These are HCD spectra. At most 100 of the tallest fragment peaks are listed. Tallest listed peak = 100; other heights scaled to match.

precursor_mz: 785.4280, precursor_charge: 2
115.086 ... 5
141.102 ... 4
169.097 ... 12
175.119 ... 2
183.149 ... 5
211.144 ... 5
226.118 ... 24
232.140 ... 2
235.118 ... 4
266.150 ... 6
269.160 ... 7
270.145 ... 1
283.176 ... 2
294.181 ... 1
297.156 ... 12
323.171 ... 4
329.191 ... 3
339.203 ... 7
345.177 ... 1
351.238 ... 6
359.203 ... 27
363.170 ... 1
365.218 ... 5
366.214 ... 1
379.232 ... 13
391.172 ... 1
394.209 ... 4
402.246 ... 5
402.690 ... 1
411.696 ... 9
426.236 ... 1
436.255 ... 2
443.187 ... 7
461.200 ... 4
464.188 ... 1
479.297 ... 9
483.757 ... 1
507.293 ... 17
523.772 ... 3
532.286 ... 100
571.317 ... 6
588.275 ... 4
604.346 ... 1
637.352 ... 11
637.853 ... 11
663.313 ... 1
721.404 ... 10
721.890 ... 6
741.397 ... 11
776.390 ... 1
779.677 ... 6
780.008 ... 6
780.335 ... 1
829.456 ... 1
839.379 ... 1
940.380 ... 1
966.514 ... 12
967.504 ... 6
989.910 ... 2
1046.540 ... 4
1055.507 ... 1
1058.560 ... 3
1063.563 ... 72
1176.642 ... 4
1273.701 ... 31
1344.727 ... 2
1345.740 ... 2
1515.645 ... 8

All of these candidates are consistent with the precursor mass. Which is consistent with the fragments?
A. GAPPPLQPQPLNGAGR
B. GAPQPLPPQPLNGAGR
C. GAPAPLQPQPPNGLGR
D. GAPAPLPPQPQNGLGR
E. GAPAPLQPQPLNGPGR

Answer D: GAPAPLPPQPQNGLGR. Matched b and y fragment ions: 6 for A, 5 for B, 14 for C, 19 for D and 14 for E.

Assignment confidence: very high
Peak annotations:
141.102  int AP-CO
169.097  int AP
175.119  y1
183.149  int PL-CO
211.144  int PL
226.118  b3
232.140  y2
266.150  int PAP
269.160  a4
297.156  b4
323.171  int PPQ
366.214  a5
379.232  int PAPL
394.209  b5
402.246  y4
436.255  int LPPQ
479.297  a6
483.757  y9²⁺
507.293  b6
523.772  y10-NH3²⁺
532.286  y10²⁺
604.346  b7
637.352  y12²⁺
637.853  y12²⁺ M+1
721.404  y14²⁺
741.397  y7
829.456  b9
966.514  y9
1046.540  y10-NH3
1063.563  y10
1176.642  y11
1273.701  y12
1344.727  y13
1345.740  y13 M+1